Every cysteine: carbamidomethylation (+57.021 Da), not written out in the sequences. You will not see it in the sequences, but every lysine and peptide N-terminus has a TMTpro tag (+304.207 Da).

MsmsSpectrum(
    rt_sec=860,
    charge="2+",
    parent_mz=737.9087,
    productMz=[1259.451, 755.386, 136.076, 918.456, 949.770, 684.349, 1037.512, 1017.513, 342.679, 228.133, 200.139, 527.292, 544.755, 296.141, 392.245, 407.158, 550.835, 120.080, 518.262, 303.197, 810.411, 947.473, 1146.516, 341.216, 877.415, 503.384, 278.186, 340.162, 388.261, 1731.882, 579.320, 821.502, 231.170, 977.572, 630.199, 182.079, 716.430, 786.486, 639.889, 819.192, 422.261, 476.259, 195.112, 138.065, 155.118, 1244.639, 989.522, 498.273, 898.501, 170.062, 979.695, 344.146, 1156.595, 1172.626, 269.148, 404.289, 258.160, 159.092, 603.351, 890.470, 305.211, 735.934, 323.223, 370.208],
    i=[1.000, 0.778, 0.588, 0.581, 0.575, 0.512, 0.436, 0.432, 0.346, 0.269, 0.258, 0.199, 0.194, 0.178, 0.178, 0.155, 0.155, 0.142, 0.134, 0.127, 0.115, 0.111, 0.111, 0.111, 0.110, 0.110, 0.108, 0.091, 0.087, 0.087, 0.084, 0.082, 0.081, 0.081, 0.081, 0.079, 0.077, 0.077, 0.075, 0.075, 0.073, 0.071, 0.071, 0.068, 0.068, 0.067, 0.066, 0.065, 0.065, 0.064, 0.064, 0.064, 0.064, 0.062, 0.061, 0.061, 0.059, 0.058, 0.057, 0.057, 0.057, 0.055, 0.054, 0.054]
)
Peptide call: SYEAYVLNIV
Chance of being right: 0.99
Molecular formula: C63[13C]7H108N12[15N]2O20
Calculated monoisotopic mass: 1473.8040 Da
Mass error: -0.8 ppm
Share of listed intensity explained: 33%
Cleavages seen: 6 of 9
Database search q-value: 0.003
Protein's organism: Homo sapiens
Specificity: one end was not made by the enzyme
Fragment matches: 755.386 b4; 136.076 imm. Y; 918.456 b5; 684.349 b3; 1017.513 b6; 392.245 b1; 341.216 int LNI; 231.170 y2; 1244.639 b8; 989.522 a6; 305.211 intact tag

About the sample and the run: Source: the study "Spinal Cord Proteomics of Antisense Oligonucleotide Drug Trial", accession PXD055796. The sample is from Homo sapiens. Recorded for this sample: run type: fraction series; material: spinal cord tissue; extract: high-pH reversed-phase peptide fraction; fraction: 86. The proteins underwent trypsin digestion. MS2 spectra: HCD, acquired on Orbitrap Astral.